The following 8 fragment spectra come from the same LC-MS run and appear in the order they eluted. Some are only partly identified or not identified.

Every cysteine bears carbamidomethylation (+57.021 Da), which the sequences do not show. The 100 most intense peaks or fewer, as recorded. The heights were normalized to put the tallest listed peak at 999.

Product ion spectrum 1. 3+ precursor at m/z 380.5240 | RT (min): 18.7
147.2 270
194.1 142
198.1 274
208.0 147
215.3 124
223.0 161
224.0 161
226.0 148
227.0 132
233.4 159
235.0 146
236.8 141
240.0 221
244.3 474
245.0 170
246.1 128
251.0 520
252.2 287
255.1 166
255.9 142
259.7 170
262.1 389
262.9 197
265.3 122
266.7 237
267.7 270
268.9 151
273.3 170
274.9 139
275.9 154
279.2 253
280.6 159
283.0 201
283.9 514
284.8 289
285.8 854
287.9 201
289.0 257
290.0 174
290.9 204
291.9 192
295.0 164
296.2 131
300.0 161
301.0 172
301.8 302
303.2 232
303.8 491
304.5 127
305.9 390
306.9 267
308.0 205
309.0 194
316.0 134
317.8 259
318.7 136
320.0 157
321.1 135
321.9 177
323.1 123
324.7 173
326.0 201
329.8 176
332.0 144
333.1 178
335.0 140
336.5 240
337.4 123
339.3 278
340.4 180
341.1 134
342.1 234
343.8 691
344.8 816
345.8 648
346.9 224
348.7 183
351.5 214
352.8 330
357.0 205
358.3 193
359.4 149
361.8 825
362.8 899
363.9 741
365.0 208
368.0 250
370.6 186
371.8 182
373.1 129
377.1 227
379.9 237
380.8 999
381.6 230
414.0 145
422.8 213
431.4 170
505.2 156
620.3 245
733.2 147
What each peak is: y1 147.2 | a2 251.0 | y2 262.1 | b2 279.2 | y3 377.1 | y4 505.2 | y5 620.3
First choice: DYKLDKDDK 0.70

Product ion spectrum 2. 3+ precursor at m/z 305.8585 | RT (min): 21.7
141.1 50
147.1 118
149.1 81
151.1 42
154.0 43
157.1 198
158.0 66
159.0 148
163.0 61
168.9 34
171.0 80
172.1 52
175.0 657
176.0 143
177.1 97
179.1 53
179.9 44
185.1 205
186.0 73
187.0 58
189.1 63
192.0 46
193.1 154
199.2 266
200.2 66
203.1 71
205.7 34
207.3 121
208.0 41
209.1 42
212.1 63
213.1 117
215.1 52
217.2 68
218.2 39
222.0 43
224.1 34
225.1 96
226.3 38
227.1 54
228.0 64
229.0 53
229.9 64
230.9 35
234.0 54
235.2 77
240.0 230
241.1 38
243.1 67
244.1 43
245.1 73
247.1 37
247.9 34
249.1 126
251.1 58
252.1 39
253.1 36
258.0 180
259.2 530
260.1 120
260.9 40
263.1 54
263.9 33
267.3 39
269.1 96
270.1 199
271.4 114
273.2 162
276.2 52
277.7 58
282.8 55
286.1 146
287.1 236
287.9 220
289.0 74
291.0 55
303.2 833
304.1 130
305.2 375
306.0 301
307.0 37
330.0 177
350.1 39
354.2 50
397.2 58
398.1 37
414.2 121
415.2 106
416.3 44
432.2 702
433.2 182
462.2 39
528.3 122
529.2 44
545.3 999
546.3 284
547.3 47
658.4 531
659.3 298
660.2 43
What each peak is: y1-H2O 157.1 | b2 159.0 | y1 175.0 | b3 258.0 | y4++ 273.2 | y2-NH3 286.1 | y2 303.2 | y5++ 330.0 | y3-H2O 414.2 | y3 432.2 | y3 isotope 433.2 | y4-NH3 528.3 | y4-NH3 isotope 529.2 | y4 545.3 | y4 isotope 546.3 | y5 658.4 | y5 isotope 659.3
First choice: TGVIIEKR 0.95
Elemental formula: C40H74N12O12
Calculated mass: 914.5549 Da
Precursor mass error: -1.4 ppm
Cleavages seen: 6 of 7
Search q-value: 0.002

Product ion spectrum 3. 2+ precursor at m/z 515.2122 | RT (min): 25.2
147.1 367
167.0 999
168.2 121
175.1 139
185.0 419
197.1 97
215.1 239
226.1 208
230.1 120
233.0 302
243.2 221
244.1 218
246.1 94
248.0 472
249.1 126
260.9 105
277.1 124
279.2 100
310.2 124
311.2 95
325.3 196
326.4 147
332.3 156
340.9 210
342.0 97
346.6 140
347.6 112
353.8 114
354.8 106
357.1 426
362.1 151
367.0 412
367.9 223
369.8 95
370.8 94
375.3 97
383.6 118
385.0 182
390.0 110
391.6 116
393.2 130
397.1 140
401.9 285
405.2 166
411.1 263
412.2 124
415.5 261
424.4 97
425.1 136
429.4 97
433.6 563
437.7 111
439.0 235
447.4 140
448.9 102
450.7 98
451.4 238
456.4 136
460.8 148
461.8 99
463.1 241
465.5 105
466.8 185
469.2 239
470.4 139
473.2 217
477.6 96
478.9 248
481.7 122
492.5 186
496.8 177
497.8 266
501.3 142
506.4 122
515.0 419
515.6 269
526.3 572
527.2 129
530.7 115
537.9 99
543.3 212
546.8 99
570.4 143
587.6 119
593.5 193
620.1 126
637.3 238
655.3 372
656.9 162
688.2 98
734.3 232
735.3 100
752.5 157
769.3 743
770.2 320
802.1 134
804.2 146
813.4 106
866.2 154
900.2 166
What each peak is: y1 147.1 | y2-H2O 230.1 | a2 233.0 | y2 248.0 | b3-H2O 357.1 | y3-H2O 393.2 | y3 411.1 | parent-H2O++ 506.4 | y4 526.3 | y4 isotope 527.2 | y5-H2O 637.3 | y5 655.3 | y6 769.3 | y6 isotope 770.2
First choice: EMNEDYTK 0.95
Elemental formula: C42H64N10O18S
Calculated mass: 1028.4121 Da
Precursor mass error: -2.2 ppm
Cleavages seen: 6 of 7
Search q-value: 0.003

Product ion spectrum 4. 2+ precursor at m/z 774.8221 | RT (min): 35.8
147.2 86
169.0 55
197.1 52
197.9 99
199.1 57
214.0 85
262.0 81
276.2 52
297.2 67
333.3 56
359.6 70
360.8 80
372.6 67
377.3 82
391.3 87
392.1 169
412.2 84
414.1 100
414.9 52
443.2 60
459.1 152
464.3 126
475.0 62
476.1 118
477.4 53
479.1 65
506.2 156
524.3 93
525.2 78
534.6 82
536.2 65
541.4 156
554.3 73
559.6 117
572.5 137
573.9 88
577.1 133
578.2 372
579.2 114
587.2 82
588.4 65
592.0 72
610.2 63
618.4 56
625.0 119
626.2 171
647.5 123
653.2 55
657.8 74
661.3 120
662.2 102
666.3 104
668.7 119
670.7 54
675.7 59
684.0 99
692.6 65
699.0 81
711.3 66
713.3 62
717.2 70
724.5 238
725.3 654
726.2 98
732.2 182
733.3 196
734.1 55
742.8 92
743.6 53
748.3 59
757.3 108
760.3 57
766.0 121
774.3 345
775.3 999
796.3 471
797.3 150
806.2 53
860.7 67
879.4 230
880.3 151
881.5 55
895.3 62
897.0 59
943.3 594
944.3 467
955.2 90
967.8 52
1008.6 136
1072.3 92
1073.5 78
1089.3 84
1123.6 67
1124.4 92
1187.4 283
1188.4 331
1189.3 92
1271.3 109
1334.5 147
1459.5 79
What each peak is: none
First choice: unassigned

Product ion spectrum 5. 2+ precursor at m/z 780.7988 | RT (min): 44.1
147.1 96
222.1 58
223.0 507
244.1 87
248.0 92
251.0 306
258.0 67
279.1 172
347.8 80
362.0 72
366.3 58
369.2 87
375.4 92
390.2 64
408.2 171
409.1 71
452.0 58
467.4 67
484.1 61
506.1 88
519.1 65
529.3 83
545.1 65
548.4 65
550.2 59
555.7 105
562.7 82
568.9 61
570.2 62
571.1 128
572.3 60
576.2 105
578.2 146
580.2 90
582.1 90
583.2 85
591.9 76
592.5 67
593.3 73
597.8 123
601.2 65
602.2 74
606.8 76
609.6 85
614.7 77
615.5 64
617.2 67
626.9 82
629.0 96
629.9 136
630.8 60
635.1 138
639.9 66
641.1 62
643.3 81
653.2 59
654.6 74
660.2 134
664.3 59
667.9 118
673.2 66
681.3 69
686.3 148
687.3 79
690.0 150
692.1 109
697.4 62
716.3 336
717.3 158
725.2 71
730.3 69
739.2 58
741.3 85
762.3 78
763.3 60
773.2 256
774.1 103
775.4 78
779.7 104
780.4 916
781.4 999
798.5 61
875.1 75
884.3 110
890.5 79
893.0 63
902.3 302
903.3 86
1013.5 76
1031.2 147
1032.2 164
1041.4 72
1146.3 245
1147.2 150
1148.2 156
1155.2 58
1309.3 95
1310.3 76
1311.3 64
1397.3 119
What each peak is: none
First choice: no confident match

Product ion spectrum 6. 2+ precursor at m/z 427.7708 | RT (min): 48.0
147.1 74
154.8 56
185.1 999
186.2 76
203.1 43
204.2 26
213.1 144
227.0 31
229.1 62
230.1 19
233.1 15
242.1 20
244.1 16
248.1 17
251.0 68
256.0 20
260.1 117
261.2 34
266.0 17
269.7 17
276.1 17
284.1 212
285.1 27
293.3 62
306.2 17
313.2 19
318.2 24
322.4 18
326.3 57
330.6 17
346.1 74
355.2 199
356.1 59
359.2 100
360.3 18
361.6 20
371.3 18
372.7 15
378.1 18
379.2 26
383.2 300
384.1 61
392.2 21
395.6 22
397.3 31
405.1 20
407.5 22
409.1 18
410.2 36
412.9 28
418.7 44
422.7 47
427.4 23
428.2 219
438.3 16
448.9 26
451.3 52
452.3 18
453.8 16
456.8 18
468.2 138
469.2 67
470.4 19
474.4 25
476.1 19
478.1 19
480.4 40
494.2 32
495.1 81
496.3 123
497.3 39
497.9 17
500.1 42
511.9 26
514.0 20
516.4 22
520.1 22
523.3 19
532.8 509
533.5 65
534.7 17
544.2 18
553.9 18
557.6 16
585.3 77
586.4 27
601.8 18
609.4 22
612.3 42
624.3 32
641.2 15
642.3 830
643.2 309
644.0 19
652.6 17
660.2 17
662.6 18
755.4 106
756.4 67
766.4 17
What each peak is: y1 147.1 | a2 185.1 | b2 213.1 | y2 260.1 | y5-H2O++ 284.1 | y3 359.2 | y3 isotope 360.3 | a5 468.2 | b5 496.3 | b5 isotope 497.3 | y5 585.3 | y5 isotope 586.4 | y6 642.3 | y6 isotope 643.2 | y7 755.4 | y7 isotope 756.4
First choice: VIGPEVIK 0.70

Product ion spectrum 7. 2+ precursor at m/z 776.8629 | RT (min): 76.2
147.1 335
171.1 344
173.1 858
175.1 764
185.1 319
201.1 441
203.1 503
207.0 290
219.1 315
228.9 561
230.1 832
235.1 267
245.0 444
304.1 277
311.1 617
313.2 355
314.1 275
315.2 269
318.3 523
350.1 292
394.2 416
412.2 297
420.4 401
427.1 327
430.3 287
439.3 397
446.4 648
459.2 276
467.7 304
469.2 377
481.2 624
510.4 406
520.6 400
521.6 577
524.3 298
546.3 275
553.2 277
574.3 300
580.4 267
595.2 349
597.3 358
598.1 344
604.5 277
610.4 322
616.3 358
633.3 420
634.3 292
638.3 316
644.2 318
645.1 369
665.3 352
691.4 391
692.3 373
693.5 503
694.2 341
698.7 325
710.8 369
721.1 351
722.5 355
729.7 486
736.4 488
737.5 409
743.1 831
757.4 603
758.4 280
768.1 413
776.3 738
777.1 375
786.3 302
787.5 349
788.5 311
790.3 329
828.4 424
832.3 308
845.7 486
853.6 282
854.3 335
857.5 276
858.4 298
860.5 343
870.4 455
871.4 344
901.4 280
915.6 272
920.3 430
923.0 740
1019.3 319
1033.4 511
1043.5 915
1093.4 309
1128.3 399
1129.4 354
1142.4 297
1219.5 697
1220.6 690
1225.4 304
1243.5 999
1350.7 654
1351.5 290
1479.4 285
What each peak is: y1 147.1 | a2 175.1 | b2 203.1 | y3 318.3 | y4 481.2 | y10++ 610.4 | y5 644.2 | y6 757.4 | y6 isotope 758.4 | parent-H2O++ 768.1 | y7 870.4 | y8 1033.4 | y10 1219.5 | y11 1350.7 | y11 isotope 1351.5
First choice: AMMGEYIIYYNGK 0.98
Elemental formula: C71H105N15O20S2
Calculated mass: 1551.7102 Da
Precursor mass error: +0.7 ppm
Cleavages seen: 9 of 12
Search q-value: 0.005

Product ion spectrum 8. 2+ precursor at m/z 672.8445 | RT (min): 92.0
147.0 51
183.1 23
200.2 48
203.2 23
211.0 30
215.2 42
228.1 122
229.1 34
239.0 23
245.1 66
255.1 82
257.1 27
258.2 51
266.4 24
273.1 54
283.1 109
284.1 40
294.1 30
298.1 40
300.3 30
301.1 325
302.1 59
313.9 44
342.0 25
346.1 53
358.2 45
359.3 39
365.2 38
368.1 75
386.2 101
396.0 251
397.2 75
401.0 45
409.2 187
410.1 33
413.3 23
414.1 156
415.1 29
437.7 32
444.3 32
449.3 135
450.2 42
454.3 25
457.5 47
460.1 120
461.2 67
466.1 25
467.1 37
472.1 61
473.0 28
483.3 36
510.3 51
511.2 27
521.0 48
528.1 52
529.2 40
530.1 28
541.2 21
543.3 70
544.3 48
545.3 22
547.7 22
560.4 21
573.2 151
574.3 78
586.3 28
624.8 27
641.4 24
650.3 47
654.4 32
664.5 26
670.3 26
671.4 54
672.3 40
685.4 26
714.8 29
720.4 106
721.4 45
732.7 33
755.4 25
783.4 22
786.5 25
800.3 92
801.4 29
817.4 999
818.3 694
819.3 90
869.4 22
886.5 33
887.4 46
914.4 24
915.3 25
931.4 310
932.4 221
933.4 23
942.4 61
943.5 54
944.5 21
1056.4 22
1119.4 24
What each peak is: none
First choice: none found

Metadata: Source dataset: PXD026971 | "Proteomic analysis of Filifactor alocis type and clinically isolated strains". The sample material stems from Filifactor alocis. The sample: material: cells; medium: fastidious anaerobe agar; time: 3 days; extract: tryptic digest (PreOmics iST). Digestion of the proteins employed trypsin. Instrument used: Orbitrap Fusion. Fragmentation used: HCD. Fragment masses are of low resolution, good to about 0.5 m/z.